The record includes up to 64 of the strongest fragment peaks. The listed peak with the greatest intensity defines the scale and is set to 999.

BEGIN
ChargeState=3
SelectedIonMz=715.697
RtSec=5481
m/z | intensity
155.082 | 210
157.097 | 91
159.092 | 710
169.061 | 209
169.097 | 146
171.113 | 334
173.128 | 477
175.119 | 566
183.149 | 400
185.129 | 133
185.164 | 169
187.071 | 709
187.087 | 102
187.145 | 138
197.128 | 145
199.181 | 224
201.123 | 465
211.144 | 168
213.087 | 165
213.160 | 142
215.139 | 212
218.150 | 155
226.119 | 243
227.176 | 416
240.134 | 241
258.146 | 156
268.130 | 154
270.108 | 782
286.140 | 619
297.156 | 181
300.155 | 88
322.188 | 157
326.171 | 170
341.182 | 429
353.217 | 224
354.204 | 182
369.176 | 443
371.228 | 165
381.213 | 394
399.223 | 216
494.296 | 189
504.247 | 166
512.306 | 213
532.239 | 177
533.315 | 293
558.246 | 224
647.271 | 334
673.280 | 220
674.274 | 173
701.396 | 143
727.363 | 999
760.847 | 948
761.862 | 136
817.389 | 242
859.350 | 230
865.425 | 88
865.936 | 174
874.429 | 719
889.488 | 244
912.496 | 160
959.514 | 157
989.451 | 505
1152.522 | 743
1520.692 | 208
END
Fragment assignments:
155.08 PG internal
157.10 GV internal
169.06 b_2-H2O+
175.12 y_1+
183.15 LP-CO internal
185.16 VL-CO internal
187.07 b_2+
199.18 LL-CO internal
211.14 LP internal
213.16 VL internal
227.18 LL internal
258.15 a_3+
268.13 b_3-H2O+
270.11 PGD internal
286.14 b_3+
322.19 y_2+
369.18 PGDV internal
371.23 a_4+
381.21 b_4-H2O+
399.22 b_4+
494.30 b_5-H2O+
512.31 b_5+
532.24 PGDVY internal
647.27 PGDVYD internal
727.36 y_6+
760.85 y_13++
817.39 y_14++
865.43 y_15-NH3++
874.43 y_7+
989.45 y_8+
1152.52 y_9+
1520.69 y_13+
Sequences that fit:
- EGVLLLPGDVYDFPGNHFR (99%)
Molecular formula: C100H145N25O28
Backbone bonds with an ion: 11 of 18
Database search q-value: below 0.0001
Species: Myxococcus xanthus
Order not shown by the fragments: E1-G2, P7-V10, P14-H17

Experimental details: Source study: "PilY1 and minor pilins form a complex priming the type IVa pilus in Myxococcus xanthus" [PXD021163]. Organism: Myxococcus xanthus DK 1622. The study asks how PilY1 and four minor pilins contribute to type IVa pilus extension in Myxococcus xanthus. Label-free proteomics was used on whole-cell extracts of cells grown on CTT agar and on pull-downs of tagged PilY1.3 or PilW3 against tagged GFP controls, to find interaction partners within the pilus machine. Experimental condition: strain: DK1622 derivative. Cleaved with trypsin. Instrument | Q Exactive.